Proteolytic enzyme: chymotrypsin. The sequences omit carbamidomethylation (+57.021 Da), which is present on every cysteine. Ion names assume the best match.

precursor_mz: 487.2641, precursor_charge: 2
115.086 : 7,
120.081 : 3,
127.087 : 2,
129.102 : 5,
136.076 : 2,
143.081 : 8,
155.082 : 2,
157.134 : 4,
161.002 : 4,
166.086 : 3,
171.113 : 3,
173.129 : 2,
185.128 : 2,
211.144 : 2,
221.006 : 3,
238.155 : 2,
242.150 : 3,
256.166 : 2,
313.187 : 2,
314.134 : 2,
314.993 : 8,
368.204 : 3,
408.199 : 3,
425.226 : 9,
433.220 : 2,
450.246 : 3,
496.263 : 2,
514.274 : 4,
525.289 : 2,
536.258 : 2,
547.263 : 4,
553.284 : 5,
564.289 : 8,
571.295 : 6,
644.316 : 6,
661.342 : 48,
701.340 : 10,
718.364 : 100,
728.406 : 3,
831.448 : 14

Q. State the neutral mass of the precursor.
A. 972.514 Da, where the mass equals 2 times (m/z − 1.00728).

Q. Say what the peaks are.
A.
y1	166.086
y3	450.246
y4	564.289
y5	661.342
y6	718.364
y7	831.448
b2	143.081
b3	256.166
b4	313.187
y3-NH3	433.220
y4-NH3	547.263
y5-NH3	644.316
y6-NH3	701.340
b3-H2O	238.155
a2	115.086
int GP-CO	127.087
int GP	155.082
int AI-CO	157.134
int IG	171.113
int AI	185.128
int AIG	242.150
int PNR	368.204
int GPNR	425.226
int PNRQ	496.263
imm F	120.081

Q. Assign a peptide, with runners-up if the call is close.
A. AAIGPNRQF
Match confidence: almost certain, 99%
Other candidates: none

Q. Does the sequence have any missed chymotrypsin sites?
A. Zero missed sites.

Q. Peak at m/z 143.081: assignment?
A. m/z 143.081 represents b2, namely the first 2 residues (AA), charge 1+.

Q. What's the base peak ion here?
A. The identity of the m/z 718.364 peak is y6: the last 6 residues (GPNRQF), charge 1+.

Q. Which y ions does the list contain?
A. y1, y3, y4, y5, y6 and y7.